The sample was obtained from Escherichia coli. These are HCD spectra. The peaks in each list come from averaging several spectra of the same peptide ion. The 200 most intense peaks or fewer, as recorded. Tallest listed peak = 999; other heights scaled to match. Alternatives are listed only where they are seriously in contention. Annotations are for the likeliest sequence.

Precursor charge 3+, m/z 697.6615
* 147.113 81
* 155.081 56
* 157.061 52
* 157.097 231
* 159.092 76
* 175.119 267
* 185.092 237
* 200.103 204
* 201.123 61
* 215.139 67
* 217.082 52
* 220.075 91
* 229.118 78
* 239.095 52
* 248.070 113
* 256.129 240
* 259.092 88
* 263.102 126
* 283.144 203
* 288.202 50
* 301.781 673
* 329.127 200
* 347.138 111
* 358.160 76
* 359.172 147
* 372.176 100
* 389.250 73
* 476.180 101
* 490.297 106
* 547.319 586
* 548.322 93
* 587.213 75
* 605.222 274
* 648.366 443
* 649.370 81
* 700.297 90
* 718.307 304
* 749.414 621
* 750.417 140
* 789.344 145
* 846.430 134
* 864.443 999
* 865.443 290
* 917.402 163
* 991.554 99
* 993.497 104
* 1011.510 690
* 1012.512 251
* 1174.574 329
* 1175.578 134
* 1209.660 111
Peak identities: {"175.119": "y1", "288.202": "y2", "389.250": "y3", "490.297": "y4", "547.319": "y5", "648.366": "y6", "749.414": "y7", "864.443": "y8", "1011.510": "y9", "1174.574": "y10", "248.070": "b2", "347.138": "b3", "476.180": "b4", "605.222": "b5", "718.307": "b6", "789.344": "b7", "917.402": "b8", "846.430": "y8-H2O", "993.497": "y9-H2O", "329.127": "b3-H2O", "587.213": "b5-H2O", "700.297": "b6-H2O", "220.075": "a2", "200.103": "internal-AQ", "201.123": "internal-VE-CO", "215.139": "internal-TI", "217.082": "internal-DT", "229.118": "internal-VE", "259.092": "internal-EE", "263.102": "internal-FD", "358.160": "internal-VEE", "372.176": "internal-EEL", "548.322": "y5 isotope", "649.370": "y6 isotope", "750.417": "y7 isotope", "865.443": "y8 isotope", "1012.512": "y9 isotope", "1175.578": "y10 isotope"}
Interpretation: C[+57.0215]SVEELAQYFDTTGTTIR
Confidence: 99%
Modified residues: carbamidomethylation on C1; Molecular formula: C89H139N23O33S; Monoisotopic mass: 2089.9626 Da; Matched intensity: 78%; Backbone bonds with an ion: 16 of 17; Protein: Glucitol operon repressor (srlR, P15082)